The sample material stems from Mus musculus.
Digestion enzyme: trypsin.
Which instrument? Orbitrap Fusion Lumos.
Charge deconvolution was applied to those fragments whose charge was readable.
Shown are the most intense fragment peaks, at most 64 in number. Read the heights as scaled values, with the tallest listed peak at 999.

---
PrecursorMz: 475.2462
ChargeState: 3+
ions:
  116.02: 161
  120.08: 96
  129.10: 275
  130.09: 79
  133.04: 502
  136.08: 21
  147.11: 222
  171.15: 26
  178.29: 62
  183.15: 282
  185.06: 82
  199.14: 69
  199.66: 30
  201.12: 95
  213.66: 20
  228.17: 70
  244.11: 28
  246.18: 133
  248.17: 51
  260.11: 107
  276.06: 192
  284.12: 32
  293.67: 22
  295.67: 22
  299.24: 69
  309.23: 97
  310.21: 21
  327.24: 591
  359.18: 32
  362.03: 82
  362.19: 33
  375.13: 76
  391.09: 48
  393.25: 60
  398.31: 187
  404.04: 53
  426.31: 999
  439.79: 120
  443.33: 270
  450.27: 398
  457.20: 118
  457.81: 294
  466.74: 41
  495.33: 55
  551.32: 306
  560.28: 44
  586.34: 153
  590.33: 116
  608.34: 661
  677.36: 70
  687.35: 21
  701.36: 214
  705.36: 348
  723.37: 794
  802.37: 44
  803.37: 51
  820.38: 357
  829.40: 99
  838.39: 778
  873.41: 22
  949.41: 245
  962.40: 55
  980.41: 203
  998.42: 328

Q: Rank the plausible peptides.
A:
* KVVVC[Carbamidomethyl]DN[Deamidated]GTGFVK, probability 99%

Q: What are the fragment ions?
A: 147.11 is y1 | 246.18 is y2 | 393.25 is y3 | 450.27 is y4 | 551.32 is y5 | 608.34 is y6 | 723.37 is y7 | 362.19 is y7 2+ | 838.39 is y8 | 998.42 is y9 | 228.17 is b2 | 327.24 is b3 | 426.31 is b4 | 213.66 is b4 2+ | 586.34 is b5 | 293.67 is b5 2+ | 701.36 is b6 | 873.41 is b8 | 129.10 is y1-H2O | 130.09 is y1-NH3 | 590.33 is y6-H2O | 295.67 is y6-H2O 2+ | 705.36 is y7-H2O | 820.38 is y8-H2O | 980.41 is y9-H2O | 309.23 is b3-H2O | 310.21 is b3-NH3 | 299.24 is a3 | 398.31 is a4 | 171.15 is int VV-CO | 199.14 is int VV | 260.11 is int VC[Carbamidomethyl] | 276.06 is int C[Carbamidomethyl]D | 359.18 is int VVC[Carbamidomethyl] | 375.13 is int VC[Carbamidomethyl]D | 391.09 is int C[Carbamidomethyl]DN[Deamidated] | 120.08 is immonium F | 133.04 is immonium C(cam)

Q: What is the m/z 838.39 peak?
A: Assignment for m/z 838.39: y8, i.e. the last 8 residues (DNGTGFVK), charge 1+.